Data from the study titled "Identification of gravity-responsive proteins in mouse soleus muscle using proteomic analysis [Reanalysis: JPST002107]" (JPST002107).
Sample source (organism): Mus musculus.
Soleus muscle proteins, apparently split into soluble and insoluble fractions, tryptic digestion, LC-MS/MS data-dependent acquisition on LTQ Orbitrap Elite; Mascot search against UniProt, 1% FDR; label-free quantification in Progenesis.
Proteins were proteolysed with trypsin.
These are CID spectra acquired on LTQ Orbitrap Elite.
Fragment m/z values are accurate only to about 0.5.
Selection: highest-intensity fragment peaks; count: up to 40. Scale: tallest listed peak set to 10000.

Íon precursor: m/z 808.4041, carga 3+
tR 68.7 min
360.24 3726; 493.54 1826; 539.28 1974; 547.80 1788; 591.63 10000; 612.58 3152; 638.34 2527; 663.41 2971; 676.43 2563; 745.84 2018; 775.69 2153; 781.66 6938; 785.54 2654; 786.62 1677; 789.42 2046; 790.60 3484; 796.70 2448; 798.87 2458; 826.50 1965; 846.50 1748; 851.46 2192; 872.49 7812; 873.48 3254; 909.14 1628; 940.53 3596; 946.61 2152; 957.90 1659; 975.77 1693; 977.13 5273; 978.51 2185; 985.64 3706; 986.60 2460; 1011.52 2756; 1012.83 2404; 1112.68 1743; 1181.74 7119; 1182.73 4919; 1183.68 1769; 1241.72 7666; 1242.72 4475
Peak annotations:
547.80 → b9-H2O^2
591.63 → y9^2
612.58 → b10-H2O^2
663.41 → b5
826.50 → b6
873.48 → y6
940.53 → b7
986.60 → y7
1011.52 → b8
1112.68 → b9
1241.72 → b10
1242.72 → b10 M+1
Matches:
  RLETYYNATEPVISFYDK[Carboxymethyl]R (confidence 65%)
  none of these (confidence 35%)
Neutral mass: 2422.190 Da